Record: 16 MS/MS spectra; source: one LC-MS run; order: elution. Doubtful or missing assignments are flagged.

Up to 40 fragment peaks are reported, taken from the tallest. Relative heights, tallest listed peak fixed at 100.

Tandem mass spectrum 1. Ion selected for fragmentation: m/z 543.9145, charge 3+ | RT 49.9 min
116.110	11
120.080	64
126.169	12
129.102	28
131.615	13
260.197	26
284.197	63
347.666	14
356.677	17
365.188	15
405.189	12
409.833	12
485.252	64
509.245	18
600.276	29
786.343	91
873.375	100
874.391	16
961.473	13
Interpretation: KENHTFSGEDYFR
Probability correct: 0.90
Runners-up: none
Precursor mass error: -0.2 ppm; Bonds covered: 5 of 12; Organism: Bacillus subtilis; Order not fixed by the main ion series: K1-H4, T5-F6, G8-E9, Y11-R13
Fragment matches:
y3: 485.252
y4: 600.276
y6: 786.343
y7: 873.375
b4: 509.245
immonium F: 120.080

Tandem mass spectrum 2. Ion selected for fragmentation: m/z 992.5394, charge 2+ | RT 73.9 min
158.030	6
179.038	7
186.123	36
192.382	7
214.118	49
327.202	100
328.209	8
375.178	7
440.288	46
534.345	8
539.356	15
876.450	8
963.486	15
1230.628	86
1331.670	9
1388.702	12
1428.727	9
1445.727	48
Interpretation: NVIIVGGTPAVSSNTAN(deam)QIK
Probability correct: 0.45
Runners-up: NVIIVGGTPAVSSN(deam)TANQIK, 0.40
Organism: Bacillus subtilis
Fragment matches (first sequence):
y8: 876.450
y9: 963.486
y12: 1230.628
y13: 1331.670
y14: 1388.702
y15: 1445.727
b2: 214.118
b3: 327.202
b4: 440.288
b5: 539.356
a2: 186.123

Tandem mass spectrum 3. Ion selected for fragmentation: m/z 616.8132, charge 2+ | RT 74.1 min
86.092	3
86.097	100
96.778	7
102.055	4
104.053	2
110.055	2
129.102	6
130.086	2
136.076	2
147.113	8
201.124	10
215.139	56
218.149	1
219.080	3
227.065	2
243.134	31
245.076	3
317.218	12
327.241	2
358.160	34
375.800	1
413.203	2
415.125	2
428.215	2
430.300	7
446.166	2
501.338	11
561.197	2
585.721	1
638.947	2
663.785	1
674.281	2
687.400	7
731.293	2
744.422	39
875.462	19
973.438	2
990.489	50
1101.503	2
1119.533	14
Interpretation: IEDMGADALGIK
Probability correct: 0.99
Runners-up: none
Precursor mass error: +0.0 ppm; Bonds covered: 9 of 11; Organism: Bacillus subtilis; Order not fixed by the main ion series: A6-D7, G10-I11
Fragment matches:
y1: 147.113
y3: 317.218
y4: 430.300
y5: 501.338
y7: 687.400
y8: 744.422
y9: 875.462
y10: 990.489
y11: 1119.533
b2: 243.134
b3: 358.160
y1-H2O: 129.102
y1-NH3: 130.086
a2: 215.139
int(ED-H2O): 227.065
int(ED): 245.076
immonium L/I: 86.097
immonium E: 102.055
immonium M: 104.053

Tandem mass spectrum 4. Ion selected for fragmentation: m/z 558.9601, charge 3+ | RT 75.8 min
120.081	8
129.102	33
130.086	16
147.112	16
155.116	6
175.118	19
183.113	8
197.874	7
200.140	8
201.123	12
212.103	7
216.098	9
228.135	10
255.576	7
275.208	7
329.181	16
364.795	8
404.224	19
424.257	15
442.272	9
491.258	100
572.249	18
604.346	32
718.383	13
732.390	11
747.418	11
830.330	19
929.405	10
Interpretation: QSLILTN(deam)GENLSTGAR
Probability correct: 0.90
Runners-up: none
Precursor mass error: +0.0 ppm; Bonds covered: 7 of 15; Organism: Bacillus subtilis; Order not fixed by the main ion series: Q1-S2, I4-E9, T13-A15
Fragment matches:
y1: 175.118
y4: 404.224
y5: 491.258
y6: 604.346
y7: 718.383
b2: 216.098
b3: 329.181
b4-H2O: 424.257
int(SL-H2O): 183.113
int(NL-CO): 200.140
int(SL): 201.123
int(NL): 228.135

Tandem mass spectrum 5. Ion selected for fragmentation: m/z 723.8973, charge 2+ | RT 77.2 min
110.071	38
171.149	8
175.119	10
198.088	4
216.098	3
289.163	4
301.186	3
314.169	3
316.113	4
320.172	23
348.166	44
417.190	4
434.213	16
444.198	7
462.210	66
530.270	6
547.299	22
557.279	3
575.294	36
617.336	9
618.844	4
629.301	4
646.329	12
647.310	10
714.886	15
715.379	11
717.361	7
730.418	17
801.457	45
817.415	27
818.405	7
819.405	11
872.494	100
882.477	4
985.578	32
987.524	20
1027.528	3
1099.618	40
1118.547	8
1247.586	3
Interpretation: IN(-nh3)HNIAALNTLNR
Probability correct: 0.75
Runners-up: none
Fragment matches:
y1: 175.119
y2: 289.163
y5: 617.336
y6: 730.418
y7: 801.457
y8: 872.494
y9: 985.578
y10: 1099.618
y11^2: 618.844
b3: 348.166
b4: 462.210
b5: 575.294
b6: 646.329
b7: 717.361
b4-H2O: 444.198
b5-H2O: 557.279
b6-NH3: 629.301
b10-H2O: 1027.528
a3: 320.172
a4: 434.213
a5: 547.299
p-H2O^2: 714.886
p-NH3^2: 715.379
int(NT-H2O): 198.088
int(NT): 216.098
immonium H: 110.071

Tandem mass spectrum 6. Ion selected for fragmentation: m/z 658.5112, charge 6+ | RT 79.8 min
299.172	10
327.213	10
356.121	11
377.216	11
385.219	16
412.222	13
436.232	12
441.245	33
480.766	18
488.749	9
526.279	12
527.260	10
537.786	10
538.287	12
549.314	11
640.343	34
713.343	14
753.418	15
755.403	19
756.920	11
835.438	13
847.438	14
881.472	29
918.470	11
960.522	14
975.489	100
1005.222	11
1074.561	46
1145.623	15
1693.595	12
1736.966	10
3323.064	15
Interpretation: IGRPSELQTSGGGSDANVIAGHGIPTVNLAVGYEQIHTK at M+2
Probability correct: 0.90
Runners-up: none
Bonds covered: 10 of 38; Organism: Bacillus subtilis; Order not fixed by the main ion series: I1-R3, P4-E6, T9-I24, P25-A30, E34-I36, H37-K39
Fragment matches:
y3: 385.219
y6: 755.403
y7: 918.470
y8: 975.489
y9: 1074.561
y9^2: 537.786
y15^2: 835.438
b3: 327.213
b6: 640.343
b7: 753.418
b7^2: 377.216
b8: 881.472
b8^2: 441.245
b10-H2O^2: 526.279
b15-NH3^2: 713.343
int(NLA): 299.172
int(PTVN): 412.222
y9^2 M+1: 538.287

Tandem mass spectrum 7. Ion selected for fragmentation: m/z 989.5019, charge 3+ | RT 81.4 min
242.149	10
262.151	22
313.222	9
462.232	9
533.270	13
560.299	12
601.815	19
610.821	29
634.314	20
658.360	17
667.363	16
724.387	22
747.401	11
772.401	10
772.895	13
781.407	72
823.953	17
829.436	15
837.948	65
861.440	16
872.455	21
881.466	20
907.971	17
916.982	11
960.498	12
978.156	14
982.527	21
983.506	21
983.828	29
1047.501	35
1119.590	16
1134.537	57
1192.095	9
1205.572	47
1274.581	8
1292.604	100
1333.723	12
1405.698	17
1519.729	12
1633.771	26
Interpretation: LGAVQN(deam)RLEHTINNLSASGENLTAAESR
Probability correct: 0.95
Runners-up: none
Precursor mass error: -0.5 ppm; Bonds covered: 18 of 27; Organism: Bacillus subtilis; Order not fixed by the main ion series: L1-A3, V4-N6, R7-E9, G19-E20, A25-E26, S27-R28
Fragment matches:
y2: 262.151
y4: 462.232
y5: 533.270
y6: 634.314
y7: 747.401
y8: 861.440
y10: 1047.501
y11: 1134.537
y12: 1205.572
y13: 1292.604
y14: 1405.698
y15: 1519.729
y16: 1633.771
y22^2: 1192.095
b3: 242.149
b9: 982.527
b10: 1119.590
b10^2: 560.299
b11^2: 610.821
b12: 1333.723
b12^2: 667.363
b13^2: 724.387
b14^2: 781.407
b15^2: 837.948
b16^2: 881.466
b17^2: 916.982
b18^2: 960.498
y13-H2O: 1274.581
b11-H2O^2: 601.815
b12-H2O^2: 658.360
b14-H2O^2: 772.401
b14-NH3^2: 772.895
b15-NH3^2: 829.436
b16-H2O^2: 872.455
b17-H2O^2: 907.971
p-H2O^3: 983.506
p-NH3^3: 983.828

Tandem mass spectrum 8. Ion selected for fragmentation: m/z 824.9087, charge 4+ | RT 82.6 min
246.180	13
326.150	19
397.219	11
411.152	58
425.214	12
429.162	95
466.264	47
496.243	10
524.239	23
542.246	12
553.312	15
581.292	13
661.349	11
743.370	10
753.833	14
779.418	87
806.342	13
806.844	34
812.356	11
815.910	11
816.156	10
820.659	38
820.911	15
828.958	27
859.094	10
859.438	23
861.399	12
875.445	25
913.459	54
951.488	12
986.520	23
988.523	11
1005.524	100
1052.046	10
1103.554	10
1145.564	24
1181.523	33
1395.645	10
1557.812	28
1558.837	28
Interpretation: QTDTIYFTSHMDTVVPGNGVKPVVEN(deam)GYVK
Probability correct: 0.90
Runners-up: none
Precursor mass error: -0.4 ppm; Bonds covered: 10 of 29; Organism: Bacillus subtilis; Order not fixed by the main ion series: Q1-I5, F7-H10, D12-V14, P16-K21, P22-E25, G27-Y28, V29-K30
Fragment matches:
y2: 246.180
y4: 466.264
y5: 581.292
y9: 1005.524
y15: 1557.812
y15^2: 779.418
y16^2: 828.958
y19^2: 986.520
y20^2: 1052.046
y24^3: 859.094
y25^3: 913.459
b4-NH3: 429.162
b5-NH3: 542.246
b14-NH3^2: 812.356
b15-H2O^2: 861.399
p-NH3^4: 820.659
int(PGNGV): 425.214
int(PGNGVK): 553.312
p-NH3^4 M+1: 820.911

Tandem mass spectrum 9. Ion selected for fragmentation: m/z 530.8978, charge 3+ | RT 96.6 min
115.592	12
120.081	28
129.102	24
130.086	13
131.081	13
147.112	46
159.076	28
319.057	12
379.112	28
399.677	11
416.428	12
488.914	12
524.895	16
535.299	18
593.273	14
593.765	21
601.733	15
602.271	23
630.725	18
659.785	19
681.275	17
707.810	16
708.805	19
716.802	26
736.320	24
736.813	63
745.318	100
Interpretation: TGNDAMEVFEQALK and a calcium ion in place of two protons (+37.947 Da), position not fixed by the fragments
Probability correct: 0.40
Runners-up: none
Fragment matches:
y1: 147.112
y10^2: 602.271
y11^2: 659.785
y12^2: 716.802
y13^2: 745.318
b2: 159.076
y1-H2O: 129.102
y1-NH3: 130.086
a2: 131.081
p-H2O^3: 524.895
immonium F: 120.081

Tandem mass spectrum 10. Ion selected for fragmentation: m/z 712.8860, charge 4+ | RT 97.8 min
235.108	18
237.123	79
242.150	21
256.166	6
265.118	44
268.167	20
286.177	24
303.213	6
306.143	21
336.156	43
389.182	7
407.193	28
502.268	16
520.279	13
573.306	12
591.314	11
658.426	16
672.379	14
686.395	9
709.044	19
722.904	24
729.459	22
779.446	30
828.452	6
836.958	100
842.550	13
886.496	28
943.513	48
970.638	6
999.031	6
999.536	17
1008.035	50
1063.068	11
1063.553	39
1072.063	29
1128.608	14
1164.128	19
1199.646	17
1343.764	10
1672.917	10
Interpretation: AITYAALQENVDLTDEEKLAELLKR at M+2
Probability correct: 0.99
Runners-up: none
Bonds covered: 17 of 24; Organism: Bacillus subtilis; Order not fixed by the main ion series: A1-T3, D15-E17, E21-L23, K24-R25
Fragment matches:
y2: 303.213
y5: 658.426
y6: 729.459
y7: 842.550
y8: 970.638
y11: 1343.764
y11^2: 672.379
y12^2: 722.904
y13^2: 779.446
y14: 1672.917
y14^2: 836.958
y15^2: 886.496
y16^2: 943.513
y17^2: 1008.035
y18^2: 1072.063
y19^2: 1128.608
y20^2: 1164.128
y21^2: 1199.646
b3: 286.177
b5: 520.279
b6: 591.314
y14-NH3^2: 828.452
y17-H2O^2: 999.031
y17-NH3^2: 999.536
y18-H2O^2: 1063.068
y18-NH3^2: 1063.553
b3-H2O: 268.167
b5-H2O: 502.268
b6-H2O: 573.306
b7-H2O: 686.395
int(YA): 235.108
int(TY-CO): 237.123
int(LQ): 242.150
int(AAL): 256.166
int(TY): 265.118
int(YAA): 306.143
int(TYA): 336.156
int(TYAA): 407.193

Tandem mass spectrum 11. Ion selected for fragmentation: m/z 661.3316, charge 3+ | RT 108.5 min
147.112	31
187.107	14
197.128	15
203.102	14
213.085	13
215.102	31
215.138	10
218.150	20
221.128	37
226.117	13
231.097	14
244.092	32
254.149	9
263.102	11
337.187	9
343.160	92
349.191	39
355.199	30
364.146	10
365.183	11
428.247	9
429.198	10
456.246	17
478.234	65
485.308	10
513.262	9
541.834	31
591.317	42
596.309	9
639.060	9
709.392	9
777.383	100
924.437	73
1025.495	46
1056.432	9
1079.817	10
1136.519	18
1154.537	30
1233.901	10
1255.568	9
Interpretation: VN(deam)QIGTLTETFDAIEMAK
Probability correct: 0.98
Runners-up: none
Precursor mass error: +0.8 ppm; Bonds covered: 14 of 17; Organism: Bacillus subtilis; Order not fixed by the main ion series: V1-N2, T6-L7, D12-A13
Fragment matches:
y1: 147.112
y2: 218.150
y3: 349.191
y4: 478.234
y5: 591.317
y7: 777.383
y8: 924.437
y9: 1025.495
y10: 1154.537
y11: 1255.568
b2: 215.102
b3: 343.160
b4: 456.246
b5: 513.262
y10-H2O: 1136.519
b6-H2O: 596.309
b7-H2O: 709.392
a2: 187.107
a4: 428.247
int(TL-H2O): 197.128
int(TE-CO): 203.102
int(TE-H2O): 213.085
int(TL): 215.138
int(TE): 231.097
int(N(deam)Q): 244.092
int(FD): 263.102
int(DAIE): 429.198

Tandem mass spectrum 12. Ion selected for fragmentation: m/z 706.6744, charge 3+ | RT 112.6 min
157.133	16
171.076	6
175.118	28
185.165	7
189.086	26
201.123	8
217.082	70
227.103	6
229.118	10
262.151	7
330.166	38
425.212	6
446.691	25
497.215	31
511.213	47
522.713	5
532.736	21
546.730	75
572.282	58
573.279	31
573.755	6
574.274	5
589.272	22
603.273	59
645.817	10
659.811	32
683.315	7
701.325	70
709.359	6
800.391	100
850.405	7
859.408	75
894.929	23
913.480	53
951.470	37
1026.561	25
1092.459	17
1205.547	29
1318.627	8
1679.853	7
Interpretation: SELAPEINEALIVEFYSR with a calcium ion in place of two protons (+37.947 Da); the site is not settled
Probability correct: 0.90
Runners-up: none
Organism: Bacillus subtilis
Fragment matches:
y1: 175.118
y2: 262.151
y3: 425.212
y4: 572.282
y5: 701.325
y6: 800.391
y7: 913.480
y8: 1026.561
y14^2: 859.408
y15^2: 894.929
y16^2: 951.470
b2: 217.082
b3: 330.166
b10: 1092.459
b11: 1205.547
b12: 1318.627
y5-H2O: 683.315
y14-H2O^2: 850.405
a2: 189.086
int(VE-CO): 201.123
int(VE): 229.118

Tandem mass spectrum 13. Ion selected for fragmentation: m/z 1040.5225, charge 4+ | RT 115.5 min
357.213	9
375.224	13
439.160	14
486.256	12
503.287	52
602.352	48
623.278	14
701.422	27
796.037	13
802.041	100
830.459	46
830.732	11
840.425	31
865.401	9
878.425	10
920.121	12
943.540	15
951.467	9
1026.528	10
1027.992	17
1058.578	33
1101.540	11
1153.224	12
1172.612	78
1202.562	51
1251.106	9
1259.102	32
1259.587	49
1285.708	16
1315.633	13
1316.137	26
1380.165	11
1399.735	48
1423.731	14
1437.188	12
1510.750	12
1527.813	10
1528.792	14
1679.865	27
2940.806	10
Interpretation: GHDELAEIVIVTHHTSEADFSDILQNLNDLEVVQEVK at M+2
Probability correct: 0.70
Runners-up: GHDELAEIVIVTHHTSEADFSDILQ(deam)NLNDLEVVQEVK at M+1, 0.25
Organism: Bacillus subtilis
Fragment matches (first sequence):
y3: 375.224
y4: 503.287
y5: 602.352
y6: 701.422
y7: 830.459
y8: 943.540
y9: 1058.578
y10: 1172.612
y11: 1285.708
y12: 1399.735
y13: 1527.813
b4: 439.160
b6: 623.278
b8: 865.401
b19^2: 1027.992
b20^2: 1101.540
b22^2: 1202.562
b22^3: 802.041
b23^2: 1259.102
b24^2: 1315.633
b25^3: 920.121
y3-H2O: 357.213
y4-NH3: 486.256
y13-NH3: 1510.750
b24^2 M+1: 1316.137

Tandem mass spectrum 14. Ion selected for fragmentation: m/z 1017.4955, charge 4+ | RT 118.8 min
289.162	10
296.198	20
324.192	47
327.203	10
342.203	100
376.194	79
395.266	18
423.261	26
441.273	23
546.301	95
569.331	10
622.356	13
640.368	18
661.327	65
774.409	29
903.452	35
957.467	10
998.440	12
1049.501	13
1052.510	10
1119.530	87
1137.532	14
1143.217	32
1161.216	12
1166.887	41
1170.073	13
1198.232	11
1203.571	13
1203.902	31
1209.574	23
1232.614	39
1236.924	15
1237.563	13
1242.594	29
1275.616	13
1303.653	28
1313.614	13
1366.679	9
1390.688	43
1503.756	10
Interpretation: ELVVQAGNTGTQDKATDLQSIQDEISALTDEIDGISNR + a sodium ion in place of a proton (+21.982 Da) (site open)
Probability correct: 0.90
Runners-up: none
Organism: Bacillus subtilis
Fragment matches:
y2: 289.162
y3: 376.194
y5: 546.301
y6: 661.327
y7: 774.409
y8: 903.452
y10: 1119.530
y11: 1232.614
y12: 1303.653
y13: 1390.688
y14: 1503.756
y19^2: 1049.501
y21^2: 1170.073
y29^3: 1052.510
y32^3: 1143.217
y33^3: 1166.887
y34^3: 1209.574
y35^3: 1242.594
y36^3: 1275.616
b3: 342.203
b4: 441.273
b5: 569.331
b6: 640.368
b3-H2O: 324.192
b4-H2O: 423.261
b6-H2O: 622.356
int(VVQ): 327.203

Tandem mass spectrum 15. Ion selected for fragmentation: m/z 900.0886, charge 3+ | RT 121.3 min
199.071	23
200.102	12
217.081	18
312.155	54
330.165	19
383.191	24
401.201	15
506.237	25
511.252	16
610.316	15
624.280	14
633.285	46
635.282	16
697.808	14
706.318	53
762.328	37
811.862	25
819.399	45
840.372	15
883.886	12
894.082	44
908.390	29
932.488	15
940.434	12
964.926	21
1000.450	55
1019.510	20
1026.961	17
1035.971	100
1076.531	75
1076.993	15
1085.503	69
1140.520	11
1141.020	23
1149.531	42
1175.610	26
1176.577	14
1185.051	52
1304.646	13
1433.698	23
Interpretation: ESIAQVAAISAADEEVGSLIAEAMER plus a calcium ion in place of two protons (+37.947 Da), site not determined
Probability correct: 0.90
Runners-up: none
Fragment matches:
y4: 506.237
y5: 635.282
y6: 706.318
y7: 819.399
y8: 932.488
y9: 1019.510
y10: 1076.531
y11: 1175.610
y12: 1304.646
y13: 1433.698
y17^2: 908.390
y18^2: 964.926
y19^2: 1000.450
y20^2: 1035.971
y21^2: 1085.503
y22^2: 1149.531
y23^2: 1185.051
b2: 217.081
b3: 330.165
b4: 401.201
y20-H2O^2: 1026.961
y21-NH3^2: 1076.993
y22-H2O^2: 1140.520
y22-NH3^2: 1141.020
b2-H2O: 199.071
b3-H2O: 312.155
b4-H2O: 383.191
b5-H2O: 511.252
b6-H2O: 610.316
p-H2O^3: 894.082
int(AQ): 200.102

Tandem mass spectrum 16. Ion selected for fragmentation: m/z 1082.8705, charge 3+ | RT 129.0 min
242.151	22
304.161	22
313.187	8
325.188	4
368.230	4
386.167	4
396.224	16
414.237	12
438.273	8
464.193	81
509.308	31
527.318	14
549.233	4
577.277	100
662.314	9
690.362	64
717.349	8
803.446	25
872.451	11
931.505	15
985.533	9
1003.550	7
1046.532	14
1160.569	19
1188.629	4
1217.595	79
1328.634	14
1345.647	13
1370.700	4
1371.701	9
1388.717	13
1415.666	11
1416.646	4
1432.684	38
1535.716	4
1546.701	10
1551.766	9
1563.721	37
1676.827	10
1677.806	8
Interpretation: GLAATISEFINAAEYIM(ox)SQGNDQIILC(cam)ER at M+3
Probability correct: 0.90
Runners-up: none
Bonds covered: 19 of 28; Organism: Bacillus subtilis; Order not fixed by the main ion series: G1-A3, S7-I10, N11-A12, A13-E14, I16-M17, E28-R29
Fragment matches:
y2: 304.161
y3: 464.193
y4: 577.277
y5: 690.362
y6: 803.446
y7: 931.505
y8: 1046.532
y9: 1160.569
y10: 1217.595
y11: 1345.647
y12: 1432.684
y24^2: 1415.666
b3: 242.151
b4: 313.187
b5: 414.237
b6: 527.318
b10: 1003.550
b12: 1188.629
b14: 1388.717
b15: 1551.766
y11-NH3: 1328.634
b5-H2O: 396.224
b6-H2O: 509.308
b9-H2O: 872.451
b10-H2O: 985.533
b14-H2O: 1370.700
int(NAAE): 386.167
b14-H2O M+1: 1371.701

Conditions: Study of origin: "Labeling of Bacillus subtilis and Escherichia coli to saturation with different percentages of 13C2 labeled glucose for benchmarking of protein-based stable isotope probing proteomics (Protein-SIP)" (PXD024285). Species in the dataset: Escherichia coli and Bacillus subtilis subsp. subtilis 6051-HGW. Cell pellets lysed in SDS/DTT buffer at 95 °C, FASP tryptic digestion; 400-800 ng peptides on C18 precolumn and 50 cm PepMap C18 column, 140 min gradient, Q Exactive Plus, MS1 resolution 70,000, data-dependent MS/MS. Sample details: strain: ATCC 6051; material: cells; medium: Bacillus minimal medium with glucose; treatment: glucose-2-13C labeling; dose: 0% 13C2 glucose (natural abundance). Digestion enzyme: trypsin. Acquisition details: instrument Q Exactive Plus, fragmentation HCD.